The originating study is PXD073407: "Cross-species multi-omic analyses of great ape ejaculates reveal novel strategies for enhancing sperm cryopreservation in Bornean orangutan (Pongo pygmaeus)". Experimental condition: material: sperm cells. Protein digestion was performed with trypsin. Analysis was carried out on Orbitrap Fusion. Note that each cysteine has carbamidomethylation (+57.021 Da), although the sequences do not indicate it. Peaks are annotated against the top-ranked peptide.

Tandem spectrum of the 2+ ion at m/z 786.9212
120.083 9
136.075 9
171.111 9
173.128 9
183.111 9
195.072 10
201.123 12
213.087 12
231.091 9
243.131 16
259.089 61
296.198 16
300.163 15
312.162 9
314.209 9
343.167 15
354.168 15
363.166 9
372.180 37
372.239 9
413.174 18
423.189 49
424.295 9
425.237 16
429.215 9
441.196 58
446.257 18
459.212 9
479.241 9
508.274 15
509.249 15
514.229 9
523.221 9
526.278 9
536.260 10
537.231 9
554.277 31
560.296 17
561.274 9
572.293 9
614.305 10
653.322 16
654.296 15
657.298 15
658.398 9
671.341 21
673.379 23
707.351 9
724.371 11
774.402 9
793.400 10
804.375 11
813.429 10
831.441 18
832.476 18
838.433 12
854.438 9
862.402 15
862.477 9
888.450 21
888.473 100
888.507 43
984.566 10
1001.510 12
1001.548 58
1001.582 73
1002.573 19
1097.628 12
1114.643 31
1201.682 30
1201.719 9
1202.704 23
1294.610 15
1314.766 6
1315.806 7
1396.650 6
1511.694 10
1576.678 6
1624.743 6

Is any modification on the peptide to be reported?
No.

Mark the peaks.
446.257 y4, 560.296 y5 +N, 673.379 y6 +L, 831.441 y8 +GT, 888.473 y9 +G, 1001.548 y10 +L, 1114.643 y11 +I, 1201.682 y12 +S, 1314.766 y13 +I, 259.089 b2 +EE, 372.180 b3 +I, 459.212 b4 +S, 572.293 b5 +I, 201.123 y2-NH3, 314.209 y3-NH3, 813.429 y8-H2O, 1097.628 y11-NH3, 354.168 b3-H2O, 441.196 b4-H2O, 554.277 b5-H2O, 724.371 b7-H2O

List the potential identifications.
EEISILGGTLNDLAK
Confidence: 99%

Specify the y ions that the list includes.
y4, y5, y6, y8, y9, y10, y11, y12 and y13.

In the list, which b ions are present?
b2, b3, b4 and b5.

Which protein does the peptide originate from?
Testis specific 10 (TSGA10, H2R2D3, Pan troglodytes), residues 254 to 268 (other genes whose proteins hold it: 1).

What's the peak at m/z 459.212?
Peak m/z 459.212 -> b4: the first 4 residues (EEIS), charge 1+.